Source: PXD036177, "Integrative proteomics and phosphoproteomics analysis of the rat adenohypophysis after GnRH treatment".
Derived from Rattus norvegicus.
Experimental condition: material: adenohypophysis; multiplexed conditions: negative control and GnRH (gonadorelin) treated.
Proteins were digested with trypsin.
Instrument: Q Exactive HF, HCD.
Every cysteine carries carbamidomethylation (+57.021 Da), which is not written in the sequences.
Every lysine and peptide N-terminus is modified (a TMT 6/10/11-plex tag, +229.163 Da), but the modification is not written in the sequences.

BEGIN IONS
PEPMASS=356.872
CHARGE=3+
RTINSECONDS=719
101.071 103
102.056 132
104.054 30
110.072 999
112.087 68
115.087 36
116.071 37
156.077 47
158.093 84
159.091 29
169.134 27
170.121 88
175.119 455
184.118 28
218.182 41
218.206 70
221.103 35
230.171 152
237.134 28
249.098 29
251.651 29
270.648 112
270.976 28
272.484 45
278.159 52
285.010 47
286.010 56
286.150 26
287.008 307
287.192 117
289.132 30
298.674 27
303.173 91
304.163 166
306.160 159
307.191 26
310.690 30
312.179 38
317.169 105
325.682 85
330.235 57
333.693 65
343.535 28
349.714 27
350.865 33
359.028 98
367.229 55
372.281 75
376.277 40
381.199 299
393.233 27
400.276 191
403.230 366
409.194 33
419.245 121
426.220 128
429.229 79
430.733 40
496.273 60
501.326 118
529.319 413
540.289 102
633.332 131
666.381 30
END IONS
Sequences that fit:
1) GLEHVER | 99%
Mods: only the fixed ones
Formula: C43[13C]4H78N13[15N]O14
Observed mass: 1067.594 Da
Order not shown by the fragments: none
Assignments: y1 (175.12), y2 (304.16), y3 (403.23), y4 (540.29), y4^2 (270.65), b1 (287.19), b2 (400.28), b3 (529.32), b4 (666.38), b4^2 (333.69), y1-NH3 (158.09), y2-H2O (286.15), a2 (372.28), a3 (501.33), parent-H2O^3 (350.87), internal HV (237.13), E immonium (102.06), H immonium (110.07), R-NH3 immonium (112.09), intact tag (230.17)